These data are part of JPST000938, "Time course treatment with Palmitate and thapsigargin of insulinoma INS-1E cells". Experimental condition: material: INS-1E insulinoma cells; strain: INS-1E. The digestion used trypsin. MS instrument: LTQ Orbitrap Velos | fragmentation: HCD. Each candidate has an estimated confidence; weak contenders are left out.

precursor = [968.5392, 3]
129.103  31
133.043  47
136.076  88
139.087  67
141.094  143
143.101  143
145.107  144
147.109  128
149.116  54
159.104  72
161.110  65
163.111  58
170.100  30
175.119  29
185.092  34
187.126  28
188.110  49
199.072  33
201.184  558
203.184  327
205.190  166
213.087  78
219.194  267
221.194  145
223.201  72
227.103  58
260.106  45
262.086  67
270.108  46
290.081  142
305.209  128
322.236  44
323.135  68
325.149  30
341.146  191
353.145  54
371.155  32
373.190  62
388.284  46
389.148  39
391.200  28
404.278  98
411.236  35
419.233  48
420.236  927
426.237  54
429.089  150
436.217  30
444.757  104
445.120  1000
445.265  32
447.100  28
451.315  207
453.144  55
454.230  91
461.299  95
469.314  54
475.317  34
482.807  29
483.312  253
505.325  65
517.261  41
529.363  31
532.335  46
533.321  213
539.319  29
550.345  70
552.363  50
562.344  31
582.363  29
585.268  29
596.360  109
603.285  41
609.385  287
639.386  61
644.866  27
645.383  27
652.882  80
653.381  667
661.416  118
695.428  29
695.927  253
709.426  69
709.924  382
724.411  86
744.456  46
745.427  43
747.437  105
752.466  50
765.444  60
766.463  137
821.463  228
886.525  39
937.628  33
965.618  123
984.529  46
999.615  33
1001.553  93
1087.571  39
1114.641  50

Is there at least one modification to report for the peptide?
Yes, specifically an iTRAQ 8-plex tag on the N-terminus, an iTRAQ 8-plex tag on K3, carbamidomethylation on C10 and an iTRAQ 8-plex tag on K17.

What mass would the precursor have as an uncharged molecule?
M = (m/z − 1.00728) × 3 = 2902.596 Da.

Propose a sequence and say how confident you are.
[iTRAQ8plex]-DIK[iTRAQ8plex]PENLLVC[Carbamidomethyl]EYPDGTK[iTRAQ8plex]
ID confidence: confident, 99%

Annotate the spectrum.
* 451.315 = y1
* 552.363 = y2
* 609.385 = y3
* 724.411 = y4
* 821.463 = y5
* 411.236 = y5^2
* 984.529 = y6
* 420.236 = b1
* 533.321 = b2
* 965.618 = b3
* 483.312 = b3^2
* 596.360 = b5^2
* 653.381 = b6^2
* 709.924 = b7^2
* 766.463 = b8^2
* 644.866 = b6-17^2
* 505.325 = a2
* 937.628 = a3
* 270.108 = int PDG
* 323.135 = int PEN-18
* 341.146 = int PEN
* 371.155 = int PDGT
* 373.190 = int LVC[Carbamidomethyl]
* 389.148 = int VC[Carbamidomethyl]E
* 453.144 = int C[Carbamidomethyl]EY
* 454.230 = int PENL
* 133.043 = imm C(cam)
* 136.076 = imm Y
* 305.209 = cleaved tag

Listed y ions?
y1, y2, y3, y4, y5 and y6.

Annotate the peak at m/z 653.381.
m/z 653.381 is labelled b6^2, which refers to the first 6 residues (DIKPEN), charge 2+.